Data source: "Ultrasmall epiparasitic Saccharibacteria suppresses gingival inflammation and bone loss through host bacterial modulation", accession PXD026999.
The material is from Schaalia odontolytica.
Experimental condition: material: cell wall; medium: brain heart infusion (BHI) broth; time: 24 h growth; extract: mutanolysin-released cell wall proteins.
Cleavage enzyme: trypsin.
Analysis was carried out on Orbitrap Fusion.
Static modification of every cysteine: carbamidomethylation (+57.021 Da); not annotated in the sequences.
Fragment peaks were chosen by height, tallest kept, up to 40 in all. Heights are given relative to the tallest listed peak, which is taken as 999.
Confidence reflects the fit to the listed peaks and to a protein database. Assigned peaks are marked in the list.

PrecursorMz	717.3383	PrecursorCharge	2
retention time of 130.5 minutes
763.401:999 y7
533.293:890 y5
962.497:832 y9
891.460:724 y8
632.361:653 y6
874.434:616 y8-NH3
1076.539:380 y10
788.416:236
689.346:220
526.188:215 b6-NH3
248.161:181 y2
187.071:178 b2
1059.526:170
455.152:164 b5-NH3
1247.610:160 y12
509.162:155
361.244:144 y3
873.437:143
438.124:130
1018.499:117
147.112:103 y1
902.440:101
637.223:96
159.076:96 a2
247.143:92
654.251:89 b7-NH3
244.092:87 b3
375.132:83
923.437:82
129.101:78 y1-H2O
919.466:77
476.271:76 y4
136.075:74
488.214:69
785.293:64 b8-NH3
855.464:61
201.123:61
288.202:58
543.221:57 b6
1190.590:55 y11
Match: GEGNNAQMVGDITK (confident)
Molecular formula: C57H96N18O23S
Calculated mass: 1432.6616 Da
Mass error: +0.3 ppm
Matched intensity: 77%
Bonds covered: 12 of 13
Cleavage: one end was not made by the enzyme
Order not fixed by the main ion series: G1-E2